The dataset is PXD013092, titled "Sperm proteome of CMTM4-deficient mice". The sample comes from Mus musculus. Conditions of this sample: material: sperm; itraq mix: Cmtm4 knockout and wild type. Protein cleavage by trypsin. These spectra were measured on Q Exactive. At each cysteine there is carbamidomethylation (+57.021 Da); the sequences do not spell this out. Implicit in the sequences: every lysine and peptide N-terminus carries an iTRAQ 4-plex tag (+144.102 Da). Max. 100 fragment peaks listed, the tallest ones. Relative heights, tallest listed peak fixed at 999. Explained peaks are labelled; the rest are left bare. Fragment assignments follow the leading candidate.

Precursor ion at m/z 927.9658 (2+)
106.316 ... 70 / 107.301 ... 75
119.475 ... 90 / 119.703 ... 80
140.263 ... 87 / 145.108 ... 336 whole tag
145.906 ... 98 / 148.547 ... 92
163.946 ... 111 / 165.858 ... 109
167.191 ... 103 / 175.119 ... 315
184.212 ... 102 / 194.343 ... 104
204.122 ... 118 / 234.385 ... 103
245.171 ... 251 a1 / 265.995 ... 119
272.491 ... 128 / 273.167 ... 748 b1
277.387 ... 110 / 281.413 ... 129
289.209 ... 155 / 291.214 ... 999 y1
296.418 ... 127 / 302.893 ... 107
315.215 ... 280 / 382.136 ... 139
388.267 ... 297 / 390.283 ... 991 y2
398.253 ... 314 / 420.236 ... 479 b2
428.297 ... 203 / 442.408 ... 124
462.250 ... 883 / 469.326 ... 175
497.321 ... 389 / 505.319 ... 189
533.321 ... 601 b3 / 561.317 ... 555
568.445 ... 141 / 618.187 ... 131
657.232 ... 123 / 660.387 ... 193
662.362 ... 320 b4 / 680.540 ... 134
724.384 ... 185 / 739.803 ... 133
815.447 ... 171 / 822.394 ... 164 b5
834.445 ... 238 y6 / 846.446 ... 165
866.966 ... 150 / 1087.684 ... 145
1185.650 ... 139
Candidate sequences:
1. QFLECAQNQSDVK | 0.99
Mods: only the fixed ones | Bond coverage: 8 of 12 | Order not shown by the fragments: A6-Q7, N8-D11